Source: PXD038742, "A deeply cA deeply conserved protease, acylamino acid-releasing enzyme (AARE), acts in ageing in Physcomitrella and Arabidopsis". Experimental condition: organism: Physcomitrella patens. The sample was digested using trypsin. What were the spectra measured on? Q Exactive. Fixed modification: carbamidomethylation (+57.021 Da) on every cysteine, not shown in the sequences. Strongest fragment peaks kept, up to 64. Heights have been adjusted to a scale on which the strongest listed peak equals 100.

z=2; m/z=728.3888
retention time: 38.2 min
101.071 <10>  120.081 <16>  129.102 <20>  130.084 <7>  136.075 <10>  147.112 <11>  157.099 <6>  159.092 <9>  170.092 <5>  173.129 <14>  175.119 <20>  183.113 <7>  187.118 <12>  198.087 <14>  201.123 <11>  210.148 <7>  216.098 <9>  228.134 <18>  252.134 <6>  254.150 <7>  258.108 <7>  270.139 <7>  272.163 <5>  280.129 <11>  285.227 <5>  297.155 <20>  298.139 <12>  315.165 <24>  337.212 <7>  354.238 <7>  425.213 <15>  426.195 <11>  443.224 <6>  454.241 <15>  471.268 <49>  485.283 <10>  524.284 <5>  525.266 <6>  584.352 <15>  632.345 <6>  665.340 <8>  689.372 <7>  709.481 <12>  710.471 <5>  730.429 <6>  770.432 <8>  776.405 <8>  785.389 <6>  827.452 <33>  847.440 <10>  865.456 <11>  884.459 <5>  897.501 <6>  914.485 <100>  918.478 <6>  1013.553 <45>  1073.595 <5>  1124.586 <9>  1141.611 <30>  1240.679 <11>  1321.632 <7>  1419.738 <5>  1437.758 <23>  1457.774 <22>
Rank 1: QSVQVSGWLPAQR (confidence 99%)
Mods: none; Formula: C64H102N20O19; Theoretical neutral mass: 1454.7630 Da; Error: +0.0 ppm; Share of listed intensity explained: 58%; Bonds covered: 9 of 12; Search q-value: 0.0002; Source protein: Light-independent protochlorophyllide reductase subunit N (chlN, Q6YXP4); Residues: 227-239; Measured neutral mass: 1454.763 Da; Stretches of unproven order: Q1-S2, P10-Q12
Ions assigned: 175.12 is y1 | 471.27 is y4 | 584.35 is y5 | 770.43 is y6 | 827.45 is y7 | 914.49 is y8 | 1013.55 is y9 | 1141.61 is y10 | 1240.68 is y11 | 216.10 is b2 | 315.17 is b3 | 443.22 is b4 | 454.24 is y4-NH3 | 1124.59 is y10-NH3 | 198.09 is b2-H2O | 297.16 is b3-H2O | 298.14 is b3-NH3 | 425.21 is b4-H2O | 426.20 is b4-NH3 | 524.28 is b5-H2O | 525.27 is b5-NH3 | 101.07 is a1 | 228.13 is internal VQ | 159.09 is immonium W